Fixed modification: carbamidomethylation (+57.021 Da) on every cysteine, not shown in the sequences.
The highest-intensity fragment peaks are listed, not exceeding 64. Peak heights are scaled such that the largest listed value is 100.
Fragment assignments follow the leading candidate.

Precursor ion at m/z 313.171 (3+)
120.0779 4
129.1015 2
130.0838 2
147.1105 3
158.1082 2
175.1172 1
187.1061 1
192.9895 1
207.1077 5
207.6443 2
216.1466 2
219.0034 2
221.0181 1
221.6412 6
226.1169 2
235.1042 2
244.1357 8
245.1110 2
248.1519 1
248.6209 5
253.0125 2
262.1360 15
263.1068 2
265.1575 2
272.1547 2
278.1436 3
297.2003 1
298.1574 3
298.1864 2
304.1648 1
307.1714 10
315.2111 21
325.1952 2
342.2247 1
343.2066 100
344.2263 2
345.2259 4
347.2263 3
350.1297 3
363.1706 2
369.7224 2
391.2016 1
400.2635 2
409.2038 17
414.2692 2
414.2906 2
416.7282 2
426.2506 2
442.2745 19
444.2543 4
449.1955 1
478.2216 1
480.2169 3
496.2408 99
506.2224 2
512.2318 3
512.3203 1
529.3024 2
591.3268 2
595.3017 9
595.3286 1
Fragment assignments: 147.1105 y1 +K, 262.1360 y2 +D, 409.2038 y3 +F, 496.2408 y4 +S, 248.6209 y4++, 595.3017 y5 +V, 298.1574 y5++, 391.2016 y7++ +SV, 244.1357 b2 +RS, 343.2066 b3 +V, 442.2745 b4 +V, 221.6412 b4++, 529.3024 b5 +S, 265.1575 b5++, 129.1015 y1-H2O, 130.0838 y1-NH3, 245.1110 y2-NH3, 478.2216 y4-H2O, 325.1952 b3-H2O, 216.1466 a2, 315.2111 a3, 307.1714 parent-H2O+++, 187.1061 internal SV, 235.1042 internal SF, 350.1297 internal SFD, 449.1955 internal VSFD, 120.0779 imm. F
Sequence: RSVVSFDK, probability 90%
Backbone bonds with an ion: 7 of 7
Taxon: Homo sapiens
Observed mass: 936.491 Da

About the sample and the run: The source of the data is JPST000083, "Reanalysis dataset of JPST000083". Origin (species): Homo sapiens. Recorded for this sample: strain: 414C2 induced pluripotent stem cell line; material: cells. Proteolysis: trypsin. Spectra were acquired on TripleTOF 5600.